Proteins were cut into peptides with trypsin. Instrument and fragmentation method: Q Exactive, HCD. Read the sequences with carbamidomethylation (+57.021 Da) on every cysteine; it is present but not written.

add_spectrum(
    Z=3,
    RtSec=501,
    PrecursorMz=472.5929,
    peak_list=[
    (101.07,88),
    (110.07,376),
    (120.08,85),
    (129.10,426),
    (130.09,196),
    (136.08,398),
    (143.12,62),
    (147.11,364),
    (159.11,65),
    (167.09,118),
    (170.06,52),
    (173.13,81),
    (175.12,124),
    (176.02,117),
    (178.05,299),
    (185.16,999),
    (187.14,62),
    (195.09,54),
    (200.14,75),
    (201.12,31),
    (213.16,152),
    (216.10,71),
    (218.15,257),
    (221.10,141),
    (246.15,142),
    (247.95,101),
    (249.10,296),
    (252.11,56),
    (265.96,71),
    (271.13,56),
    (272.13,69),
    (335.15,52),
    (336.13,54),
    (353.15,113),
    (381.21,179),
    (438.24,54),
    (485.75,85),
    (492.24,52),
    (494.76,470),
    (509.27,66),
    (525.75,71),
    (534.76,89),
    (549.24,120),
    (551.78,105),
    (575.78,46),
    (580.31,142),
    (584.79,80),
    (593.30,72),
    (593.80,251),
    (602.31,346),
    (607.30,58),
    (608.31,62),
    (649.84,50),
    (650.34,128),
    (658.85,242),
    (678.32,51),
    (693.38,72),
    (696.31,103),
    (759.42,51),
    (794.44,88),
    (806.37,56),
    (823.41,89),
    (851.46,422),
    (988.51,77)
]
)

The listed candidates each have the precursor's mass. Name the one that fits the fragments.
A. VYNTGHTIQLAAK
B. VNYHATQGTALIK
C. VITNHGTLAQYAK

C fits best. b and y ion matches: 3 for A, 3 for B and 13 for C.

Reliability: secure
Fragment ions: 147.11 -> y1; 218.15 -> y2; 381.21 -> y3; 509.27 -> y4; 580.31 -> y5; 693.38 -> y6; 794.44 -> y7; 851.46 -> y8; 494.76 -> y9++; 551.78 -> y10++; 602.31 -> y11++; 658.85 -> y12++; 213.16 -> b2; 129.10 -> y1-H2O; 130.09 -> y1-NH3; 200.14 -> y2-H2O; 201.12 -> y2-NH3; 492.24 -> y4-NH3; 485.75 -> y9-H2O++; 593.30 -> y11-H2O++; 593.80 -> y11-NH3++; 649.84 -> y12-H2O++; 650.34 -> y12-NH3++; 185.16 -> a2; 167.09 -> internal-HG-CO; 195.09 -> internal-HG; 216.10 -> internal-TN; 252.11 -> internal-NH; 335.15 -> internal-TNH-H2O; 353.15 -> internal-TNH; 101.07 -> imm(Q); 110.07 -> imm(H); 136.08 -> imm(Y)